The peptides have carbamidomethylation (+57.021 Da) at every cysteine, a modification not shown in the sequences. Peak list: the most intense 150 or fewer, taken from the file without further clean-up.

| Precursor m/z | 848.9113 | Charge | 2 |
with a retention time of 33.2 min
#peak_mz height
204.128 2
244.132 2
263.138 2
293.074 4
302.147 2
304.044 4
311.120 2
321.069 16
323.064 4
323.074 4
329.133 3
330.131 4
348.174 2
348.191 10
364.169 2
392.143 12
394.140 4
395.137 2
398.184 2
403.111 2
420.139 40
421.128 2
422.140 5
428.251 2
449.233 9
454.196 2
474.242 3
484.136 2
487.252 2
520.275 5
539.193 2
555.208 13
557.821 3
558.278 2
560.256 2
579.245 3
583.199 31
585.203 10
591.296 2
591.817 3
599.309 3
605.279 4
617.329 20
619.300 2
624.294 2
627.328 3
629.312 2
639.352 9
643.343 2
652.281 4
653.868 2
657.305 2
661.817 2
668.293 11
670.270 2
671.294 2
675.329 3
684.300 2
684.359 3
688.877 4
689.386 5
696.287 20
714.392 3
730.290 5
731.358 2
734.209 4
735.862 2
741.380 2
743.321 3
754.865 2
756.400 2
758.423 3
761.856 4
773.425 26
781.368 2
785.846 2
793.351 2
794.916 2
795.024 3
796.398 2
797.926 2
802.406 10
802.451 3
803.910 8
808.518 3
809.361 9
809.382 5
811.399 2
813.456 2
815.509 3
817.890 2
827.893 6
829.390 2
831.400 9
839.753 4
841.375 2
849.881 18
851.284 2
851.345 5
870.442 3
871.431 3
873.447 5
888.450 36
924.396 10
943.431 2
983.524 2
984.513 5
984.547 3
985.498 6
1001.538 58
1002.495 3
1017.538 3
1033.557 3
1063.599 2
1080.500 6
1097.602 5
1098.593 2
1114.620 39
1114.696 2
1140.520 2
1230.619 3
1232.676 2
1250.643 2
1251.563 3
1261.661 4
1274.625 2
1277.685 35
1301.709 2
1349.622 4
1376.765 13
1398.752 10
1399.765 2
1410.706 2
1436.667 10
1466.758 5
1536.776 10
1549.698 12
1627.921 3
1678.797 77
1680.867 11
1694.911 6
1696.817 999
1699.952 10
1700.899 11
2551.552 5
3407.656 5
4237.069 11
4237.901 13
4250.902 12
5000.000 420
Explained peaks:
y2-NH3: 244.132
a2: 293.074
b2: 321.069
y3: 348.191
a3: 392.143
b3: 420.139
y4: 449.233
y5: 520.275
a4: 555.208
y10++: 557.821
b4: 583.199
y6-H2O: 599.309
y6: 617.329
y11++: 639.352
a5: 668.293
b11++: 675.329
y12++: 688.877
b5: 696.287
y7-NH3: 756.400
y7: 773.425
b6: 809.361
y8-H2O: 870.442
y8-NH3: 871.431
y8: 888.450
b7: 924.396
y9-H2O: 983.524
y9-NH3: 984.513
y9: 1001.538
b8: 1080.500
y10-NH3: 1097.602
y10: 1114.620
y11: 1277.685
b11: 1349.622
y12: 1376.765
b12: 1436.667
y13: 1536.776
prec: 1696.817
ID: CCVYILDRPATSNK (0.99)
Modified residues: only the fixed ones | Explained intensity: 62% | Backbone bonds with an ion: 12 of 13 | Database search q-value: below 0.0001 | Neutral mass: 1695.808 Da | Order not fixed by the main ion series: N13-K14

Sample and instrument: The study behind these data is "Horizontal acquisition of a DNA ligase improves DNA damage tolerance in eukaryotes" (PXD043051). The biological source of the sample is Adineta vaga. Experimental condition: material: whole animal soluble protein extract. Proteins were cut into peptides with trypsin. Analysis was carried out on timsTOF Pro.